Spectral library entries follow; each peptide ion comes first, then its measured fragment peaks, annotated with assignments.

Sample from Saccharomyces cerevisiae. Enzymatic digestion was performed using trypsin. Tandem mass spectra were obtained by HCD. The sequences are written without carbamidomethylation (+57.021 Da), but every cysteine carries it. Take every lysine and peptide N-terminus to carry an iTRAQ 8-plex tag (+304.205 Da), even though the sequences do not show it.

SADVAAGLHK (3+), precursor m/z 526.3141
[
132.141 42
132.147 37
143.081 2 <internal AA>
143.118 3
150.243 2
150.247 2
150.254 2
150.258 5
150.262 5
150.266 3
150.277 2
156.076 7
157.060 2
173.149 2
173.469 16
222.157 2
230.170 13
232.177 2
233.180 4
251.149 2 <internal LH>
266.160 2
274.103 2
285.687 3
286.139 2 <internal ADV>
290.161 3
294.692 29 <y2++>
297.201 3
305.214 21 <intact tag>
308.171 3 <internal GLH>
323.224 2
339.192 4
348.256 2
359.216 3
374.711 4
376.251 18
379.208 2 <internal AGLH>
388.287 12
392.246 8 <b1+>
393.278 5
410.215 3
433.262 4
450.317 3
451.319 64 <y1+>
452.711 2
461.304 2
463.283 9 <b2+>
504.309 22
546.354 2
565.330 2
577.306 6
578.310 100 <b3+>
582.359 3
588.378 22 <y2+>
617.393 3
649.382 5 <a4+>
676.377 3
677.378 48 <b4+>
720.419 3 <a5+>
748.415 26 <b5+>
758.483 7 <y4+>
819.452 10 <b6+>
829.521 3 <y5+>
876.473 19 <b7+>
900.556 3 <y6+>
]
Confidence: 99%

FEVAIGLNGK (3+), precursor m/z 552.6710
[
141.036 2
142.660 2
142.794 3
142.799 2
142.831 2
142.870 2
143.118 19 <internal VA-CO>
144.341 2
151.862 2
157.102 2
157.134 4
160.250 2
161.396 2
161.816 2
161.844 2
169.881 2
171.113 6 <internal VA>
172.627 2
172.715 3
172.999 2
173.150 3
173.469 35
173.475 3
194.647 3
198.350 3
198.361 2
198.660 2
228.134 3 <internal LN>
230.170 10
233.180 4
248.194 3
294.669 4
305.215 20 <intact tag>
328.571 3
341.942 2
356.099 2
388.288 5
424.288 9 <a1+>
437.206 3
451.320 15 <y1+>
452.283 25 <b1+>
463.266 2
508.341 37 <y2+>
580.322 7
581.325 100 <b2+>
605.358 16 <y3-NH3+>
622.384 22 <y3+>
633.351 3
652.399 17 <a3+>
662.385 3 <b3-H2O+>
664.212 3
679.388 3
680.394 84 <b3+>
707.439 3
723.435 8 <a4+>
734.420 3
750.428 5
751.430 80 <b4+>
775.462 5 <y5-NH3+>
864.516 6 <b5+>
921.534 9 <b6+>
1193.746 3
1262.001 2
]
Confidence: 99%

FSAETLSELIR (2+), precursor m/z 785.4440
[
131.138 71
131.144 82
132.141 85
132.148 88
156.113 6
158.092 14 <y1-NH3+>
173.469 30
175.119 100 <y1+>
187.144 7
199.180 10
215.139 8
217.082 13
227.175 5
230.170 14
271.176 18 <y2-NH3+>
284.160 10
288.119 6 <internal SAE>
288.203 13 <y2+>
305.214 15 <intact tag>
312.155 8 <internal LSE-H2O>
330.166 22 <internal LSE>
371.156 15
384.260 10 <y3-NH3+>
389.166 13 <internal SAET>
395.192 6
401.287 50 <y3+>
413.202 9
424.288 19 <a1+>
431.213 7 <internal ETLS>
443.250 7 <internal LSEL>
452.283 21 <b1+>
484.240 12
502.250 8
530.329 12 <y4+>
539.315 13 <b2+>
610.352 17 <b3+>
617.361 14 <y5+>
730.445 14 <y6+>
739.394 43 <b4+>
787.467 7
822.431 16 <b5-H2O+>
831.493 49 <y7+>
839.438 6
840.441 31 <b5+>
953.526 7 <b6+>
960.534 9 <y8+>
1022.544 7 <b7-H2O+>
1031.572 18 <y9+>
1040.557 8 <b7+>
1118.603 31 <y10+>
1151.587 6 <b8-H2O+>
1169.597 11 <b8+>
1265.672 11
1322.692 6
1340.715 12
1370.735 6
1390.733 6
1391.722 18
1394.734 14
1396.736 18
1408.742 52
1409.741 79
1412.752 53
1414.760 65
]
Confidence: 99%

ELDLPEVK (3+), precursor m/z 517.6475
[
130.135 19
130.141 22
131.138 20
131.144 22
132.141 21
132.148 24
133.145 23
136.076 5
141.102 1
150.244 1
150.254 2
150.258 3
150.262 2
150.266 1
150.273 1
150.277 1
169.097 1
173.467 4
173.473 5
179.048 1
183.113 2
197.128 1
199.108 24 <internal PE-CO>
201.123 2
227.103 21 <internal PE>
230.170 11
232.141 2
232.177 2
233.180 5
305.214 12 <intact tag>
362.236 1
376.252 3
388.288 3
406.262 6 <a1+>
418.298 1
433.254 3
434.257 29 <b1+>
447.288 2
450.317 2
451.320 44 <y1+>
465.336 2
489.334 2
519.346 3 <a2+>
529.330 1 <b2-H2O+>
533.326 2
547.341 13 <b2+>
550.388 25 <y2+>
560.371 1
564.367 2
566.382 1
590.383 3
618.380 1
619.379 1
661.366 6
661.420 6 <y3-H2O+>
662.368 100 <b3+>
675.400 5
679.431 13 <y3+>
747.457 5 <a4+>
775.452 13 <b4+>
776.482 4 <y4+>
]
Confidence: 99%

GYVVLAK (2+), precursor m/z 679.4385
[
121.883 4
126.128 36
127.002 4
127.125 44
127.131 46
127.139 4
127.200 4
128.134 52
129.131 49
131.144 34
132.141 33
132.148 38
133.145 46
134.583 5
134.724 4
137.247 4
139.771 5
143.107 4
148.557 4
152.002 4
152.176 5
154.523 5
154.896 4
162.034 4
162.150 4
173.182 5
173.187 6
173.470 100
180.605 5
185.291 5
185.310 4
198.750 5
200.471 5
206.772 5
222.548 5
225.033 5
230.169 9
235.030 5
246.155 7
305.214 8 <intact tag>
314.442 6
362.236 12 <b1+>
451.320 10 <y1+>
497.303 12 <a2+>
522.357 10 <y2+>
525.299 37 <b2+>
547.340 7
596.373 14 <a3+>
624.367 40 <b3+>
635.442 15 <y3+>
695.440 8 <a4+>
723.436 28 <b4+>
734.509 7 <y4+>
836.521 10 <b5+>
907.555 8 <b6+>
946.695 6
1010.690 6
1145.790 6
]
Confidence: 99%